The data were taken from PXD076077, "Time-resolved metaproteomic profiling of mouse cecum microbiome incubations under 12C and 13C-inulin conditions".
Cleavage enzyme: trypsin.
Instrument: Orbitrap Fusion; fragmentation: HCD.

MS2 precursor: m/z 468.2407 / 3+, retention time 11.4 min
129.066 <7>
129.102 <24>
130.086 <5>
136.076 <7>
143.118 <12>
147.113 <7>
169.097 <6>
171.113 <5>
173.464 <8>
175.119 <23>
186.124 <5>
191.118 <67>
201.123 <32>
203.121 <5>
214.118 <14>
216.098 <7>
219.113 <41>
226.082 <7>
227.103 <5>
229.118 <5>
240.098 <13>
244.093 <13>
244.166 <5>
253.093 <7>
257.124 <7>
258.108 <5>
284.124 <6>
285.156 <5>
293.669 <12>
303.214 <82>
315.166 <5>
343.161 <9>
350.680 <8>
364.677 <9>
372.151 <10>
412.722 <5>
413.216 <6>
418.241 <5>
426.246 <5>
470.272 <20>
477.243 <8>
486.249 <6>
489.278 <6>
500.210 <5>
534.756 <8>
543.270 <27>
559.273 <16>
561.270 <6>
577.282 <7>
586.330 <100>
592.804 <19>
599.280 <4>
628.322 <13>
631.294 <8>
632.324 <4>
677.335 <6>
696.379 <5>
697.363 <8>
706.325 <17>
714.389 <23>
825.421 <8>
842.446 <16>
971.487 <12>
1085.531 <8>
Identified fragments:
143.118 int(AV-CO)
169.097 int(PA)
171.113 int(AV)
175.119 y1
186.124 int(VN-CO)
191.118 a2
214.118 int(VN)
216.098 int(NE-CO)
219.113 b2
226.082 int(NE-H2O)
240.098 int(EQ-H2O)
244.093 int(NE)
257.124 int(QQ)
258.108 int(EQ)
284.124 int(PAD)
285.156 y5-NH3++
293.669 y5++
303.214 y2
315.166 int(ADK)
343.161 int(VNE)
372.151 int(NEQ)
412.722 y7-H2O++
413.216 y7-NH3++
418.241 y3
477.243 y8-H2O++
486.249 y8++
489.278 y4
500.210 int(NEQQ)
534.756 y9-NH3++
543.270 y9++
561.270 b5
586.330 y5
592.804 y10++
628.322 y11++
696.379 y6-H2O
697.363 y6-NH3
714.389 y6
825.421 y7-NH3
842.446 y7
971.487 y8
1085.531 y9
Peptide: FAVNEQQPADKR
Assignment confidence: very high
Modifications: none | Molecular formula: C60H95N19O20 | Mass error: +0.1 ppm | Share of listed intensity explained: 75% | Neutral mass: 1401.700 Da | Residues the ladder does not order: none